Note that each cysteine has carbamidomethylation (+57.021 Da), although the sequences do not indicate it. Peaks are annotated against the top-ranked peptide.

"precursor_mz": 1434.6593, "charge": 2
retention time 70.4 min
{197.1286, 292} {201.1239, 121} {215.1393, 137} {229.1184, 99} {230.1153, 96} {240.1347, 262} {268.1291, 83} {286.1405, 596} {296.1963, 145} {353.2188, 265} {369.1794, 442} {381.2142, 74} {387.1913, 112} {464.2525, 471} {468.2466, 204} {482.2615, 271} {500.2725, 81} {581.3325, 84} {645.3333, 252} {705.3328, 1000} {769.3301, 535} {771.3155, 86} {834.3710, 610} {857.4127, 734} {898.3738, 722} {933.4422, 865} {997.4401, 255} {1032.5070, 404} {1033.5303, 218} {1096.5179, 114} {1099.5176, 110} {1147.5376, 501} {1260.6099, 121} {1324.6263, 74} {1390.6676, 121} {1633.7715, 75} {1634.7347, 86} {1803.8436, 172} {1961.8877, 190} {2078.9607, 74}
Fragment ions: 705.3328 -> y6-CH4SO, 933.4422 -> y8-CH4SO, 898.3738 -> y7, 834.3710 -> y7-CH4SO, 286.1405 -> b3, 769.3301 -> y6, 1147.5376 -> y10-CH4SO, 1032.5070 -> y9-CH4SO, 482.2615 -> b5-H2O, 997.4401 -> y8, 1803.8436 -> y16-CH4SO, 1096.5179 -> y9, 581.3325 -> b6-H2O, 268.1291 -> b3-H2O, 500.2725 -> b5, 1324.6263 -> y11, 381.2142 -> b4-H2O
Suggested sequence: EGVITVEDGTGLEDELDVVEGM[Oxidation]QFDR
Probability correct: 90%
Modifications: oxidation on M22 | Precursor error: +0.8 ppm | Cleavages seen: 7 of 25 | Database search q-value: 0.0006 | Measured neutral mass: 2867.304 Da | Order not fixed by the main ion series: E1-V3, I4-T5, V6-E15, L16-D17, G21-R26

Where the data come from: Phosphopeptide enrichment by HAMMOC; proteomics LC-MS/MS processed with MaxQuant. Protein cleavage by trypsin.